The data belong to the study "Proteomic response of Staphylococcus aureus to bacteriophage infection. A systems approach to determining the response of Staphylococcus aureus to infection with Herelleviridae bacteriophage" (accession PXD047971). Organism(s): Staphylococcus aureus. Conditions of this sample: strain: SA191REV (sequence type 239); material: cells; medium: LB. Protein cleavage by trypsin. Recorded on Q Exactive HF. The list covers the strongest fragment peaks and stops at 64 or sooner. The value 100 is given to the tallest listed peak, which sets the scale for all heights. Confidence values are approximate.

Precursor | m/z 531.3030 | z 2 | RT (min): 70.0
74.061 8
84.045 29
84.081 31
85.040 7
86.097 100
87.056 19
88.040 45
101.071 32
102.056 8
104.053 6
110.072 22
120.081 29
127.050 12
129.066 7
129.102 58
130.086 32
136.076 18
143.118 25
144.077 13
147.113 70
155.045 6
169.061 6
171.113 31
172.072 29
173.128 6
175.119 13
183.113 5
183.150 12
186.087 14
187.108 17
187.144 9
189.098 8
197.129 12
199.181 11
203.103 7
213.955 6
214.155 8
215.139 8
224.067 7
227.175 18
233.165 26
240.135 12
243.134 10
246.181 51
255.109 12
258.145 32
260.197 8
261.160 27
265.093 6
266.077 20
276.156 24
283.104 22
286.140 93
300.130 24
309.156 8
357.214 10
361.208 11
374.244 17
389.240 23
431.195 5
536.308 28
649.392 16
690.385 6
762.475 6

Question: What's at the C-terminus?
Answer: Lysine (K).

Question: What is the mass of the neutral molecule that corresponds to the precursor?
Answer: The calculation (m/z − 1.00728) × 2 returns 1060.591 Da.

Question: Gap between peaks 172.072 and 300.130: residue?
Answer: Gap of 128.058 observed, consistent with residue mass 128.059 for glutamine (Q).

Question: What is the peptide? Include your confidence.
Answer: NGQIIFIEK (0.99)

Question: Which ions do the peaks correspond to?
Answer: 84.045 is imm(E-H2O), 84.081 is imm(K-NH3), 86.097 is imm(L/I), 87.056 is a1, 101.071 is imm(Q), 102.056 is imm(E), 120.081 is imm(F), 129.102 is y1-H2O, 130.086 is y1-NH3, 144.077 is a2, 147.113 is y1, 155.045 is b2-NH3, 172.072 is b2, 258.145 is y2-H2O, 276.156 is y2, 283.104 is b3-NH3, 300.130 is b3, 374.244 is int IIF, 389.240 is y3, 536.308 is y4, 649.392 is y5, 762.475 is y6